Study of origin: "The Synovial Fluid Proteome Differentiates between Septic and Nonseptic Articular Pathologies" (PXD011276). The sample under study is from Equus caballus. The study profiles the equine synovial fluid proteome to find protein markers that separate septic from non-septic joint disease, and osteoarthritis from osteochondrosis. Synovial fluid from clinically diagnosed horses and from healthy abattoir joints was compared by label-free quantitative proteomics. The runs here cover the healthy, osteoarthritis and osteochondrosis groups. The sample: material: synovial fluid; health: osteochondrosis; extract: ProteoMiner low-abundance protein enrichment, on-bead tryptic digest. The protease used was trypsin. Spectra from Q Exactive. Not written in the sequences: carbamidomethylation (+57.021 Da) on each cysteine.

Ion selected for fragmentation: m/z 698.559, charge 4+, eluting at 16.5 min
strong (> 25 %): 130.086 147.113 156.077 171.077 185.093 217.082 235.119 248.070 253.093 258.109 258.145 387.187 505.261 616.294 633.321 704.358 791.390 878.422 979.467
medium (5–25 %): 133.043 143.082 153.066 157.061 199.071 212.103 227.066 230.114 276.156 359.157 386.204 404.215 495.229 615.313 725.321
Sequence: HN(deam)GGKTEHLASCSEDSTTSSAQTQEK
Confidence in the match: probable, 90%
PTMs: deamidation on N2; Intensity explained: 76%; Bond coverage: 12 of 25; Order not shown by the fragments: H1-N2, G3-K5, T6-E7, H8-T17
Fragment assignments:
y1 147.113
y2 276.156
y3 404.215
y4 505.261
y5 633.321
y6 704.358
y7 791.390
y8 878.422
y9 979.467
b2 253.093
b5 495.229
b7 725.321
y1-17 130.086
y2-18 258.145
y3-18 386.204
y3-17 387.187
y5-18 615.313
y5-17 616.294
int SE-18 199.071
int QT-18 212.103
int SE 217.082
int QT 230.114
int SC 248.070
int QE 258.109
int TQE 359.157
imm C(cam) 133.043